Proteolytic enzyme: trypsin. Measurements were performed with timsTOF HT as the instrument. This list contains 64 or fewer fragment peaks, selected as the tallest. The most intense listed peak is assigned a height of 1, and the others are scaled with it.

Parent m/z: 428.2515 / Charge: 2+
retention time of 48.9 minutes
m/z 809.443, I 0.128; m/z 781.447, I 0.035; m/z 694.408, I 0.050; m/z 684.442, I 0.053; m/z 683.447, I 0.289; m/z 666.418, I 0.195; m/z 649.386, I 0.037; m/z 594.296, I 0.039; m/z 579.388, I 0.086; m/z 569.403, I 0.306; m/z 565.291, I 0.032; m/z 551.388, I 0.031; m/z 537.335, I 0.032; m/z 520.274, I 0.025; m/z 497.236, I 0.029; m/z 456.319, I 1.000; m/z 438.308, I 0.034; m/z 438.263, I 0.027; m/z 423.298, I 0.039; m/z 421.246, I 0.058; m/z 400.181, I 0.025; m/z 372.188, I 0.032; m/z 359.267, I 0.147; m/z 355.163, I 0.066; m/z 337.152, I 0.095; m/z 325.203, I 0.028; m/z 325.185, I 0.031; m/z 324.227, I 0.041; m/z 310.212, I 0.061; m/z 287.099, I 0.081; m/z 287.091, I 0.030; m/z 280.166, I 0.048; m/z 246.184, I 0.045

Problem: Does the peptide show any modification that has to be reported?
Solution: No.

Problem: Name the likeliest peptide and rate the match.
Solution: GDNLPLVK
Estimated probability: 99%
Competing matches: none

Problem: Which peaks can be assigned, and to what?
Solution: 456.319 y4, 569.403 y5, 683.447 y6, 666.418 y6-17, 359.267 y3, 287.099 b3, 310.212 internal PLV, 246.184 y2, 324.227 internal LPL, 423.298 internal LPLV, 781.447 y7-17, 438.308 y4-18, 372.188 a4, 325.185 internal NLP, 497.236 b5, 400.181 b4

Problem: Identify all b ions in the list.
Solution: b3, b4 and b5.

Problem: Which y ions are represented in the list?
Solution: y2, y3, y4, y5 and y6.

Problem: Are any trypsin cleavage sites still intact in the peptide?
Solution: The peptide contains none.